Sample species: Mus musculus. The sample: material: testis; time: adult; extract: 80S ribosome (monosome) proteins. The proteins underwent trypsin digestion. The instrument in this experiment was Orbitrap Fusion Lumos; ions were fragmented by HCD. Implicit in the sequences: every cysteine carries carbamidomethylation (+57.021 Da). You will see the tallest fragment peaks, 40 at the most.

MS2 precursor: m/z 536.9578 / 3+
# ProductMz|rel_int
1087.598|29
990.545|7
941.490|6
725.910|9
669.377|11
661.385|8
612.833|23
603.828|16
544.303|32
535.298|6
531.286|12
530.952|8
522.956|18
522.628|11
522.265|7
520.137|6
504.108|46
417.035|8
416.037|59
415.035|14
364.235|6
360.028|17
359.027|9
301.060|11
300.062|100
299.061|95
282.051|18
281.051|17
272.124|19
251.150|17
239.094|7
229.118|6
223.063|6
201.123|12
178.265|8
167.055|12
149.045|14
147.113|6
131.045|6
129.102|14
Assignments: 147.11 -> y1; 661.39 -> y5; 990.55 -> y8; 1087.60 -> y9; 544.30 -> y9^2; 612.83 -> y10^2; 669.38 -> y11^2; 725.91 -> y12^2; 272.12 -> b2; 522.27 -> b4; 129.10 -> y1-18; 535.30 -> y9-18^2; 603.83 -> y10-18^2; 131.05 -> a1; 530.95 -> precursor-18^3; 531.29 -> precursor-17^3; 364.24 -> LLH internal
First choice: [+43.0058]-DLLHPSLEEEKKK
Conf.: 75%
Lower-ranked matches: n/a
Measured neutral mass: 1607.852 Da